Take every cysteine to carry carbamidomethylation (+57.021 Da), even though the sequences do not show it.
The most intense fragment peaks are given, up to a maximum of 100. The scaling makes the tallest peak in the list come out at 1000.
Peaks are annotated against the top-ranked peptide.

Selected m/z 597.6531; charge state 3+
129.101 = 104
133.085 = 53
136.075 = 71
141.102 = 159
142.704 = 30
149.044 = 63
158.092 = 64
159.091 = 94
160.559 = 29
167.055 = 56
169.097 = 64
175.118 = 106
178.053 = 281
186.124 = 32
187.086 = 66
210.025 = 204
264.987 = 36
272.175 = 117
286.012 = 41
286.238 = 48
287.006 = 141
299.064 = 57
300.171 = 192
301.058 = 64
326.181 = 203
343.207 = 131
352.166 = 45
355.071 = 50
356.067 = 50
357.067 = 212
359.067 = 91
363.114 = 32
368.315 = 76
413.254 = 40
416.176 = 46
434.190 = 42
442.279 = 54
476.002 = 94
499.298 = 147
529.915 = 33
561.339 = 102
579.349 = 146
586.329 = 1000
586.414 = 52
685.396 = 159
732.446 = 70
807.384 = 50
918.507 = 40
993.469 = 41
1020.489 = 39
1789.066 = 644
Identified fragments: y1 +R at 175.118, y3 +PA at 343.207, y4 +V at 442.279, y5 +G at 499.298, y6 +S at 586.329, y7 +V at 685.396, b2 +LW at 300.171, b3 +I at 413.254, b8 at 993.469, y1-NH3 at 158.092, y3-NH3 at 326.181, a2 at 272.175, int PA-CO at 141.102, int PA at 169.097, imm(Y) at 136.075, imm(W) at 159.091
Proposed peptide: LWIYDTSNLVSGVPAR (very strong)
Molecular formula: C82H127N21O24 | Theoretical neutral mass: 1789.9363 Da | Cleavages seen: 9 of 15 | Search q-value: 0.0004 | Taxon: Mus musculus | Measured neutral mass: 1789.937 Da | Residues the ladder does not order: L1-W2, Y4-N8, P14-A15

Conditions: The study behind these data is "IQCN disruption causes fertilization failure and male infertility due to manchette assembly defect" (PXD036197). organism=Mus musculus. Sample details: strain: C57BL/6J; material: testis; time: 8 weeks of age; extract: calmodulin immunoprecipitation eluate. The protease here was trypsin. Acquisition instrument: Q Exactive HF. Processing: isotope clusters collapsed and converted to charge 1; other peaks left as measured.